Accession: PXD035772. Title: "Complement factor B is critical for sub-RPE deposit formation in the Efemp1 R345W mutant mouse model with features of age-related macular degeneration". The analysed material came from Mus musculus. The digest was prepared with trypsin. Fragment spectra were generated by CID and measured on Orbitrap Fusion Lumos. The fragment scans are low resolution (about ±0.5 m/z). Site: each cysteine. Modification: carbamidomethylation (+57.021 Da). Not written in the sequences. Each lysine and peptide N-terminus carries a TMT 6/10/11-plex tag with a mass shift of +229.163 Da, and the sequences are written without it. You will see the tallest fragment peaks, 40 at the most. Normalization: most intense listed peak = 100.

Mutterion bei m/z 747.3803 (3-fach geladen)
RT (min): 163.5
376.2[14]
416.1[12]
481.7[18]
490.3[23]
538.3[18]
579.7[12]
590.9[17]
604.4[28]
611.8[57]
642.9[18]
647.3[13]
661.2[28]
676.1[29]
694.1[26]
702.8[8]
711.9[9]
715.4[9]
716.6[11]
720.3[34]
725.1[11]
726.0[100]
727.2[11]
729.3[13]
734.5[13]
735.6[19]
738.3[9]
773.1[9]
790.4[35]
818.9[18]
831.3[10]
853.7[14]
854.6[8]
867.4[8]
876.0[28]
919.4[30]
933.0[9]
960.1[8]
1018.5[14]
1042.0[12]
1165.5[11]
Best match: TFTDHMLM(ox)VEWNNK (0.99)
Mods: oxidation on M8
Elemental formula: C94[13C]8H156N22[15N]2O28S2
Precursor mass error: +0.9 ppm
Explained intensity: 59%
Backbone bonds with an ion: 9 of 13
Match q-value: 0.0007
Stretches of unproven order: T1-H5
What each peak is: 376.2 [y1] | 490.3 [y2] | 604.4 [y3] | 790.4 [y4] | 919.4 [y5] | 1018.5 [y6] | 1165.5 [y7] | 416.1 [b5(2+)] | 481.7 [b6(2+)] | 538.3 [b7(2+)] | 611.8 [b8(2+)] | 661.2 [b9(2+)] | 726.0 [b10(2+)] | 818.9 [b11(2+)] | 876.0 [b12(2+)] | 933.0 [b13(2+)] | 831.3 [b5 or y11(2+)]